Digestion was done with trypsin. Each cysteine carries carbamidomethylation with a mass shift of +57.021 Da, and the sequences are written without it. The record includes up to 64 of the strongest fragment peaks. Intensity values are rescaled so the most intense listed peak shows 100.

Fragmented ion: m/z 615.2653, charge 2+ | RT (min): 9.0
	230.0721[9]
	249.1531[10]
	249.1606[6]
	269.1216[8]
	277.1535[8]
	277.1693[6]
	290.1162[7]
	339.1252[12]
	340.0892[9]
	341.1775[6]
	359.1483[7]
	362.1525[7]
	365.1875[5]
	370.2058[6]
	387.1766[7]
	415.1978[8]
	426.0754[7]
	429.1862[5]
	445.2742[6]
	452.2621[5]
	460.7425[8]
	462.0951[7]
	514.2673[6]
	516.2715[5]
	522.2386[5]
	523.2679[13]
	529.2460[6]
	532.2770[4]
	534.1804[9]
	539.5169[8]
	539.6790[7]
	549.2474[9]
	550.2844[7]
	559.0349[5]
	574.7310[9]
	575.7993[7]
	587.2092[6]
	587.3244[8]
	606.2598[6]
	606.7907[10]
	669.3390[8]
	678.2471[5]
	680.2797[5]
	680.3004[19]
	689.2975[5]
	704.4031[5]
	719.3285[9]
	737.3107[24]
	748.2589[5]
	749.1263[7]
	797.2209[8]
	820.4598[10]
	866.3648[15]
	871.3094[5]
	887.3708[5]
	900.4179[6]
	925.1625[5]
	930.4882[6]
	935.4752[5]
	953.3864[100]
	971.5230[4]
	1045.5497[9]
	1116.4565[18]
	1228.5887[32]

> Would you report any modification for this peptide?
No, none.

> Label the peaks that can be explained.
549.2474 = y_5; 680.3004 = y_6 +M; 737.3107 = y_7 +G; 866.3648 = y_8 +E; 953.3864 = y_9 +S; 1116.4565 = y_10 +Y; 277.1535 = b_2 +IY; 249.1606 = a_2; 606.2598 = precursor-H2O²⁺

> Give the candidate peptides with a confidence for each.
IYSEGMESGEK, 99%

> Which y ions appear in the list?
y5, y6, y7, y8, y9 and y10.

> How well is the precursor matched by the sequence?
Calculation gives m/z 615.2714, hence an error of -9.9 ppm.

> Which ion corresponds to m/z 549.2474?
m/z 549.2474 corresponds to y_5, i.e. the last 5 residues (ESGEK), charge 1+.